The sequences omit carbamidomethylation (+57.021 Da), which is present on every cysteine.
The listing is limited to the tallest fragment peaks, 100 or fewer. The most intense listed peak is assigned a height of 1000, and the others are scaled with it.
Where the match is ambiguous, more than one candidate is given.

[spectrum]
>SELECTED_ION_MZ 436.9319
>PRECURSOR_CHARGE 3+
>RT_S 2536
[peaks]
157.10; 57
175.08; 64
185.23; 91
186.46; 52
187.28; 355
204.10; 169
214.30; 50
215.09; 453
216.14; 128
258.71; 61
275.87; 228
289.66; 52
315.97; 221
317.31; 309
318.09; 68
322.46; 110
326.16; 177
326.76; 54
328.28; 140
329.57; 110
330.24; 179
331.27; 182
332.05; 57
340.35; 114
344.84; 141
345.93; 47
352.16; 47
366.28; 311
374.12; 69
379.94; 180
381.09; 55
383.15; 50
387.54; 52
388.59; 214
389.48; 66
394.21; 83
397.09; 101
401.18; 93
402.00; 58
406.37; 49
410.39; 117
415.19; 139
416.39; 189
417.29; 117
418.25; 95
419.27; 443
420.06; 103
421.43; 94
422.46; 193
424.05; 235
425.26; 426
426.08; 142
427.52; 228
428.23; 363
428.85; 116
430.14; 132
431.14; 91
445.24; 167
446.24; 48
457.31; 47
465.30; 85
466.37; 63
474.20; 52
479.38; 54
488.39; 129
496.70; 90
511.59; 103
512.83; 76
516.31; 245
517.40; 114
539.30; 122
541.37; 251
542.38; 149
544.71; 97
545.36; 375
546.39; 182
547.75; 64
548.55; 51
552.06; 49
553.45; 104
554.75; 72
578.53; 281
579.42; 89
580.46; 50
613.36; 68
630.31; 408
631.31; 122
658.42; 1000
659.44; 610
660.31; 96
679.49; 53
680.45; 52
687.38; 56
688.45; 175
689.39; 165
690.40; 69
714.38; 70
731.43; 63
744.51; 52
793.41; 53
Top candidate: TLHLITNAQIGK
How sure: 0.99
Modified residues: none
Elemental formula: C58H101N17O17
Monoisotopic mass: 1307.7561 Da
Bond coverage: 9 of 11
Peak assignments: {"187.28": "a2", "204.10": "y2", "215.09": "b2", "315.97": "y6^2", "317.31": "y3", "340.35": "b6^2", "352.16": "b3", "366.28": "y7^2", "428.23": "y4-NH3", "445.24": "y4", "446.24": "y4 13C", "465.30": "b4", "479.38": "y9^2", "496.70": "b9^2", "516.31": "y5", "517.40": "y5 13C", "553.45": "b10^2", "630.31": "y6", "631.31": "y6 13C", "679.49": "b6", "731.43": "y7", "793.41": "b7"}

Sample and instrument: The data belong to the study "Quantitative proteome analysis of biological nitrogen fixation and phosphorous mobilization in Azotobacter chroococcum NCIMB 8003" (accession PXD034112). Sample conditions: organism: Azotobacter chroococcum; strain: NCIMB 8003; material: cells. Proteolysis was carried out with trypsin. Instrument = Orbitrap Fusion; fragmentation = CID. Low-resolution MS/MS; allow 0.5 m/z on fragment masses.